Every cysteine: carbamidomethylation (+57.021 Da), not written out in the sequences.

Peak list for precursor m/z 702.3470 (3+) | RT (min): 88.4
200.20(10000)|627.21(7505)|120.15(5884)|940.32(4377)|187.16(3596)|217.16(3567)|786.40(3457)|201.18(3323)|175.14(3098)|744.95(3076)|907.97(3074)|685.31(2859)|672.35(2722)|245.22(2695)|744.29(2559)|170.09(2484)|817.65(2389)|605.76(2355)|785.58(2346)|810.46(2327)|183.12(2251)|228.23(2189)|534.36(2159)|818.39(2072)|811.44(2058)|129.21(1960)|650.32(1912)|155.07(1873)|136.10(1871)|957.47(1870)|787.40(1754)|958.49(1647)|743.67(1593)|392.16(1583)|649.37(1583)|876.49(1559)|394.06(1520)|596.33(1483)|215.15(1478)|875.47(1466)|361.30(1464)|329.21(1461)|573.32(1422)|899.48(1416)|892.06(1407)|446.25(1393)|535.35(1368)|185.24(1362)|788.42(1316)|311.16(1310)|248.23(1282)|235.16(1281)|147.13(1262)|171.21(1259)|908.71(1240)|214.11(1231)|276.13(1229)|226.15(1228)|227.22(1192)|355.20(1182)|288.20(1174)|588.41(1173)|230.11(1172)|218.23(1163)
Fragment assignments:
- y1 +K, 147.13
- y2 +T, 248.23
- y3 +I, 361.30
- y8, 875.47
- y17^2, 940.32
- b2 +QP, 226.15
- b6, 596.33
- b8 +VD, 810.46
- b9 +F, 957.47
- y2-H2O, 230.11
- Imm-F, 120.15
First choice: QPDAALVDFLCDNADVITK
Confidence: confident, 98%
Other possibilities: -
Chemical formula: C91H145N23O32S
Calculated mass: 2104.0147 Da
Share of listed intensity explained: 17%
Bonds covered: 8 of 18
Precursor neutral mass: 2104.019 Da
Order not shown by the fragments: Q1-P2, D3-L6, V7-D8, L10-C11, D12-V16

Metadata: Proteolytic enzyme: trypsin. MS used: Orbitrap Fusion Lumos. Fragment m/z values are accurate only to about 0.5.